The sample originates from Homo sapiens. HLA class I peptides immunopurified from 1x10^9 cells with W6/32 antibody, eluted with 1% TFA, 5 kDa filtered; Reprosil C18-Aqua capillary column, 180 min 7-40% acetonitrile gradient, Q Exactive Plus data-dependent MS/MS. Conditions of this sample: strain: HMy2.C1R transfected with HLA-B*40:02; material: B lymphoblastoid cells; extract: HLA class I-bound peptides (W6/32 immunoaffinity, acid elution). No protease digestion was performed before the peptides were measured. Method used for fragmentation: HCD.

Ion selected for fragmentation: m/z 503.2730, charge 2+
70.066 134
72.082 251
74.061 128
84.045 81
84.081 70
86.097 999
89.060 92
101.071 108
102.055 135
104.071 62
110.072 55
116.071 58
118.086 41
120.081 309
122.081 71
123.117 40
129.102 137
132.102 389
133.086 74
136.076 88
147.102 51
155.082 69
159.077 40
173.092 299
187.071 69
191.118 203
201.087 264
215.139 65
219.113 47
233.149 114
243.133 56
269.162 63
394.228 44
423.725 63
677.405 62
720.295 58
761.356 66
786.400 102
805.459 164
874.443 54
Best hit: AEQERFLL
Estimated confidence: firm
Formula: C45H72N12O14; Calculated mass: 1004.5291 Da; Error: +2.3 ppm; Share of listed intensity explained: 56%; Protein's organism: Homo sapiens
Annotated peaks:
mz,ion
84.05,Imm-E-H2O
86.10,Imm-L/I
101.07,Imm-Q
102.06,Imm-E
120.08,Imm-F
132.10,y1
173.09,a2
201.09,b2
394.23,y6-H2O++
677.41,y5
761.36,b6
805.46,y6
874.44,b7